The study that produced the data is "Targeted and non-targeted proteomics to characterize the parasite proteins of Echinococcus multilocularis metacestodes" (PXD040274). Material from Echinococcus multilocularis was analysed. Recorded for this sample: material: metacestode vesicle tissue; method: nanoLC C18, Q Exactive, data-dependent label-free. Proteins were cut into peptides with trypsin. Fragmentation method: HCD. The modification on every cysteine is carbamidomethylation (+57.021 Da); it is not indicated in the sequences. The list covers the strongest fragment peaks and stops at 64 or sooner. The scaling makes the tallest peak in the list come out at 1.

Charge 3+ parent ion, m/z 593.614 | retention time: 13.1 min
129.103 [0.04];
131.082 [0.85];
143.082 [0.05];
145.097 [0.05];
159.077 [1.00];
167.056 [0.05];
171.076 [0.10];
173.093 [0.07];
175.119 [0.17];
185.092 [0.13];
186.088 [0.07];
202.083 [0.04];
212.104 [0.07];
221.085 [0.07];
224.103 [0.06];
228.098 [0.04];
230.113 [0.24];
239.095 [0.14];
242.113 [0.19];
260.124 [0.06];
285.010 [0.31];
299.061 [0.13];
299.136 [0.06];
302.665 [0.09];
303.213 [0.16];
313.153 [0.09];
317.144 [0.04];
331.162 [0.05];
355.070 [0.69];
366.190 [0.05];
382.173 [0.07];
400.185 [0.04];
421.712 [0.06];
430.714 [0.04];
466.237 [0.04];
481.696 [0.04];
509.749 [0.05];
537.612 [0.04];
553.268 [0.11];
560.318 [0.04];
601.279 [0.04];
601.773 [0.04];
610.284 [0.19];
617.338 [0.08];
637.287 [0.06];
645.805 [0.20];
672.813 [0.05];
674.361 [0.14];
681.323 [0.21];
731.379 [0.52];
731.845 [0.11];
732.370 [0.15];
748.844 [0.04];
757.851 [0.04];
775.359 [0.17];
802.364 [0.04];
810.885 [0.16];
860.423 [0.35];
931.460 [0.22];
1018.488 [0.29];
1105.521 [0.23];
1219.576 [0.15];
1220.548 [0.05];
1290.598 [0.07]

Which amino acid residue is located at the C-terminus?
Arginine (R).

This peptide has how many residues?
20 residues in total.

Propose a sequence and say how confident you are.
1. SAASTAANSSAEGGGGAEKR (0.99)

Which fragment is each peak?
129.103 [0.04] [unknown];
131.082 [0.85] [a2];
143.082 [0.05] [int(AA)];
145.097 [0.05] [int(TA-CO)];
159.077 [1.00] [b2];
167.056 [0.05] [unknown];
171.076 [0.10] [unknown];
173.093 [0.07] [int(TA)];
175.119 [0.17] [y1];
185.092 [0.13] [unknown];
186.088 [0.07] [int(AN)];
202.083 [0.04] [int(NS)];
212.104 [0.07] [b3-H2O];
221.085 [0.07] [unknown];
224.103 [0.06] [unknown];
228.098 [0.04] [unknown];
230.113 [0.24] [b3];
239.095 [0.14] [unknown];
242.113 [0.19] [int(AST-H2O)];
260.124 [0.06] [int(AST)];
285.010 [0.31] [unknown];
299.061 [0.13] [unknown];
299.136 [0.06] [b4-H2O];
302.665 [0.09] [unknown];
303.213 [0.16] [y2];
313.153 [0.09] [unknown];
317.144 [0.04] [b4];
331.162 [0.05] [int(AAST)];
355.070 [0.69] [unknown];
366.190 [0.05] [y8 2+];
382.173 [0.07] [unknown];
400.185 [0.04] [b5-H2O];
421.712 [0.06] [y9-H2O 2+];
430.714 [0.04] [y9 2+];
466.237 [0.04] [y10 2+];
481.696 [0.04] [unknown];
509.749 [0.05] [y11 2+];
537.612 [0.04] [unknown];
553.268 [0.11] [y12 2+];
560.318 [0.04] [y5];
601.279 [0.04] [y13-H2O 2+];
601.773 [0.04] [y13-NH3 2+];
610.284 [0.19] [y13 2+];
617.338 [0.08] [y6];
637.287 [0.06] [y14-NH3 2+];
645.805 [0.20] [y14 2+];
672.813 [0.05] [y15-NH3 2+];
674.361 [0.14] [y7];
681.323 [0.21] [y15 2+];
731.379 [0.52] [y8];
731.845 [0.11] [y16 2+];
732.370 [0.15] [unknown];
748.844 [0.04] [unknown];
757.851 [0.04] [unknown];
775.359 [0.17] [y17 2+];
802.364 [0.04] [y18-NH3 2+];
810.885 [0.16] [y18 2+];
860.423 [0.35] [y9];
931.460 [0.22] [y10];
1018.488 [0.29] [y11];
1105.521 [0.23] [y12];
1219.576 [0.15] [y13];
1220.548 [0.05] [unknown];
1290.598 [0.07] [y14]